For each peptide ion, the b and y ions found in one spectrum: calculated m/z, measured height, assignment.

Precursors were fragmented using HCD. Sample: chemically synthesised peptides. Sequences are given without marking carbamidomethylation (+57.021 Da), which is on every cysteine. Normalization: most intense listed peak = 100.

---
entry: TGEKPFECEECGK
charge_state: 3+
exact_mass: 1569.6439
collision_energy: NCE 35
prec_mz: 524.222
mass_to_charge: [147.113, 159.076, 204.134, 288.119, 364.165, 391.644, 395.193, 416.214, 475.208, 493.208, 578.226, 604.250, 622.250, 642.273, 660.335, 706.795, 735.305, 782.281, 789.378, 911.323, 1058.392, 1155.445]
h: [76, 67, 63, 20, 100, 22, 13, 12, 32, 70, 52, 26, 63, 55, 38, 16, 74, 93, 30, 25, 18, 96]
label: ["y1", "b2", "y2", "b3", "y3", "y6 2+", "b7 2+", "b4", "b8 2+", "y4", "y9 2+", "b10 2+", "y5", "y10 2+", "b6", "y11 2+", "y12 2+", "y6", "b7", "y7", "y8", "y9"]

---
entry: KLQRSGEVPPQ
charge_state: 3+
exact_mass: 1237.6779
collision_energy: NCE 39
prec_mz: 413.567
mass_to_charge: [147.076, 242.186, 244.129, 335.703, 341.182, 400.225, 449.759, 498.285, 526.346, 613.378, 670.399, 799.442, 898.510]
h: [34, 3, 39, 4, 9, 100, 70, 6, 4, 1, 5, 66, 8]
label: ["y1", "b2", "y2", "b6 2+", "y3", "b7 2+", "b8 2+", "b9 2+", "b4", "b5", "b6", "b7", "b8"]

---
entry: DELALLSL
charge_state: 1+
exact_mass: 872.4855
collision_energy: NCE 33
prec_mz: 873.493
mass_to_charge: [219.134, 245.077, 332.218, 358.161, 429.198, 542.282, 655.366]
h: [13, 42, 2, 75, 100, 36, 4]
label: ["y2", "b2", "y3", "b3", "b4", "b5", "b6"]

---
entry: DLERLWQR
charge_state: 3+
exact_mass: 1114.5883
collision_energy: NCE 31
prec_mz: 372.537
mass_to_charge: [175.119, 229.118, 245.132, 257.635, 301.674, 303.178, 379.725, 444.246, 471.246, 489.257, 500.788, 514.262, 602.341, 627.346]
h: [18, 3, 1, 1, 1, 19, 26, 100, 1, 15, 14, 3, 14, 1]
label: ["y1", "b2", "y3 2+", "b4 2+", "y4 2+", "y2", "y5 2+", "y6 2+", "b7 2+", "y3", "y7 2+", "b4", "y4", "b5"]

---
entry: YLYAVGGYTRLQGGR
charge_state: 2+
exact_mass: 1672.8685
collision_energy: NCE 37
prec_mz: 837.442
mass_to_charge: [175.119, 277.155, 289.162, 417.220, 440.218, 511.255, 530.305, 532.783, 582.318, 617.836, 699.368, 755.910, 1007.538, 1064.560, 1163.628, 1499.764]
h: [33, 100, 7, 9, 46, 12, 11, 5, 10, 10, 23, 6, 9, 8, 6, 8]
label: ["y1", "b2", "y3", "y4", "b3", "b4", "y5", "y10 2+", "y11 2+", "y12 2+", "y13 2+", "y14 2+", "y9", "y10", "y11", "b14"]

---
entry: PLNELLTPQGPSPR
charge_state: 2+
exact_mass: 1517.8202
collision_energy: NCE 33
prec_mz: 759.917
mass_to_charge: [175.119, 211.144, 272.172, 325.187, 369.698, 420.222, 454.230, 456.257, 513.278, 567.314, 641.337, 680.398, 738.389, 781.445, 839.437, 952.521, 1006.557, 1065.605, 1194.648, 1308.691, 1421.775]
h: [4, 22, 4, 31, 2, 1, 43, 5, 11, 21, 2, 6, 100, 4, 70, 77, 1, 30, 12, 32, 6]
label: ["y1", "b2", "y2", "b3", "y7 2+", "y8 2+", "b4", "y4", "y5", "b5", "y6", "b6", "y7", "b7", "y8", "y9", "b9", "y10", "y11", "y12", "y13"]

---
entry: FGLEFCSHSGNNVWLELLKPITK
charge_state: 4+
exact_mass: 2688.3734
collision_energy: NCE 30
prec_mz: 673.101
mass_to_charge: [147.113, 205.097, 248.160, 318.181, 406.784, 447.224, 458.297, 471.305, 527.847, 586.392, 617.016, 618.759, 620.887, 646.027, 675.780, 699.370, 699.476, 725.314, 727.443, 748.393, 791.407, 812.560, 812.975, 818.354, 829.102, 848.109, 848.430, 856.491, 874.896, 925.020, 941.603, 968.536, 1048.552, 1054.687, 1122.086, 1240.766, 1449.622]
h: [17, 60, 18, 19, 11, 15, 55, 12, 21, 35, 3, 5, 21, 4, 25, 10, 38, 12, 4, 64, 64, 32, 6, 7, 39, 77, 100, 18, 4, 9, 54, 12, 10, 41, 6, 27, 5]
label: ["y1", "b2", "y2", "b3", "y7 2+", "b4", "y4", "y8 2+", "y9 2+", "y5", "y16 3+", "b11 2+", "y10 2+", "y17 3+", "b12 2+", "y18 3+", "y6", "b13 2+", "y12 2+", "y19 3+", "y20 3+", "y7", "y14 2+", "b14 2+", "y21 3+", "y22 3+", "b22 3+", "y15 2+", "b15 2+", "y16 2+", "y8", "y17 2+", "y18 2+", "y9", "y19 2+", "y10", "b13"]

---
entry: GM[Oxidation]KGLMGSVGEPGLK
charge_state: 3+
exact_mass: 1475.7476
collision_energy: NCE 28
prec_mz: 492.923
mass_to_charge: [147.113, 159.113, 167.083, 205.064, 207.639, 260.197, 317.218, 317.656, 333.159, 346.167, 350.205, 389.683, 390.181, 393.721, 414.271, 422.232, 487.752, 503.265, 543.314, 572.805, 600.335, 634.305, 636.853, 691.327, 699.404, 778.359, 786.436, 843.457, 974.498]
h: [10, 13, 1, 2, 1, 2, 1, 2, 1, 1, 8, 2, 3, 1, 37, 1, 2, 9, 5, 1, 100, 8, 3, 6, 17, 14, 6, 14, 1]
label: ["y1", "y3 2+", "b3 2+", "b2", "y4 2+", "y2", "y3", "b6 2+", "b3", "b7 2+", "y7 2+", "b8 2+", "b4", "y8 2+", "y4", "y9 2+", "y10 2+", "b5", "y5", "y12 2+", "y6", "b6", "y13 2+", "b7", "y7", "b8", "y8", "y9", "y10"]

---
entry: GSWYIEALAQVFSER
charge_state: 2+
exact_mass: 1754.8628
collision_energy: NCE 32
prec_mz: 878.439
mass_to_charge: [175.119, 331.140, 494.203, 538.262, 637.330, 765.389, 836.426, 949.510, 1020.547, 1149.590, 1262.674]
h: [30, 24, 9, 14, 10, 26, 67, 54, 62, 100, 57]
label: ["y1", "b3", "b4", "y4", "y5", "y6", "y7", "y8", "y9", "y10", "y11"]

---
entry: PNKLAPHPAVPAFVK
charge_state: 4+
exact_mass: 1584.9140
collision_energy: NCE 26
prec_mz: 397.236
mass_to_charge: [147.113, 197.128, 212.103, 246.181, 253.482, 262.663, 281.173, 285.833, 309.512, 340.198, 342.535, 366.226, 379.719, 393.250, 414.753, 428.245, 453.282, 463.764, 483.282, 496.961, 513.298, 524.319, 531.808, 561.340, 597.343, 621.372, 660.408, 670.877, 731.445, 758.431, 828.498]
h: [21, 4, 13, 17, 2, 2, 76, 3, 21, 5, 2, 3, 59, 37, 12, 18, 4, 99, 2, 2, 100, 5, 1, 80, 10, 2, 6, 1, 4, 15, 5]
label: ["y1", "y3 2+", "b2", "y2", "b7 3+", "b5 2+", "y5 2+", "b8 3+", "b9 3+", "b3", "b10 3+", "y7 2+", "b7 2+", "y3", "y8 2+", "b8 2+", "b4", "b9 2+", "y9 2+", "y14 3+", "b10 2+", "b5", "y10 2+", "y5", "b12 2+", "b6", "y6", "b13 2+", "y7", "b7", "y8"]

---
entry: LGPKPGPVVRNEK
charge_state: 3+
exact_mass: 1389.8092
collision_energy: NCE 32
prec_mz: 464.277
mass_to_charge: [147.113, 171.113, 268.166, 390.198, 421.248, 449.759, 498.285, 546.299, 550.335, 562.333, 610.859, 622.859, 639.370, 645.368, 744.436, 841.489, 898.510, 995.563]
h: [69, 12, 5, 6, 16, 8, 100, 7, 13, 15, 16, 17, 45, 22, 6, 7, 10, 46]
label: ["y1", "b2", "b3", "y3", "y7 2+", "y8 2+", "y9 2+", "y4", "b6", "y10 2+", "y11 2+", "b12 2+", "y12 2+", "y5", "y6", "y7", "y8", "y9"]